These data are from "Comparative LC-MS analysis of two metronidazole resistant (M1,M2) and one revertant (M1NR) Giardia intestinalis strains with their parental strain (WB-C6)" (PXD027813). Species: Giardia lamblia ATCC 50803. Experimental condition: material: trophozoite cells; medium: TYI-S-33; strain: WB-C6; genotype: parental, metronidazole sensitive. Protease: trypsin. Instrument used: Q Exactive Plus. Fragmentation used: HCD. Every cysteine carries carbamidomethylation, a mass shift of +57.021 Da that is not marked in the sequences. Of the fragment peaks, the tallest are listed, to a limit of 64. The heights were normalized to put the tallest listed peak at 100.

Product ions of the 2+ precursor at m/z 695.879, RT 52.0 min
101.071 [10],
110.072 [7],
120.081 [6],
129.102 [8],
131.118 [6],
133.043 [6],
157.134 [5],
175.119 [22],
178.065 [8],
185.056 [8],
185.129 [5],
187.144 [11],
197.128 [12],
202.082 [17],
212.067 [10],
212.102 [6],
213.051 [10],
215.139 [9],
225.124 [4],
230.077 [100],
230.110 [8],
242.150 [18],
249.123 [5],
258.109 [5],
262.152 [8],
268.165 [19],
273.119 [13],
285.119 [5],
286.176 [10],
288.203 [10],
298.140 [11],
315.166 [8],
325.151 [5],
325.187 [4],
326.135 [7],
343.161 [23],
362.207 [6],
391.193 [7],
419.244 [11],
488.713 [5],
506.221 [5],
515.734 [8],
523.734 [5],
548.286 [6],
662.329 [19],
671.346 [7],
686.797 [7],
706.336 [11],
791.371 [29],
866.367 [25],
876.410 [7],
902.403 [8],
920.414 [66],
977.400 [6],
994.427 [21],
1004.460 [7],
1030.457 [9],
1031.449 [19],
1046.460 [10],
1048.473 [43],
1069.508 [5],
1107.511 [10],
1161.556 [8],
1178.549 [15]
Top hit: TFLMVKPDGVQR
Assignment confidence: fairly confident, 90%
Could also be: n/a
Monoisotopic mass: 1389.7439 Da
Bond coverage: 4 of 11
Protein match: nucleoside-diphosphate kinase (GL50803_0011301, A8BMG9)
Protein positions: 6-17
Taxon: Giardia intestinalis
Measured neutral mass: 1389.743 Da
Order taken from the database: T1-F2, M4-K6, P7-Q11
Fragment matches:
y1 +R 175.119
y6 671.346
b2 +TF 249.123
b3 +L 362.207
imm(Q) 101.071
imm(F) 120.081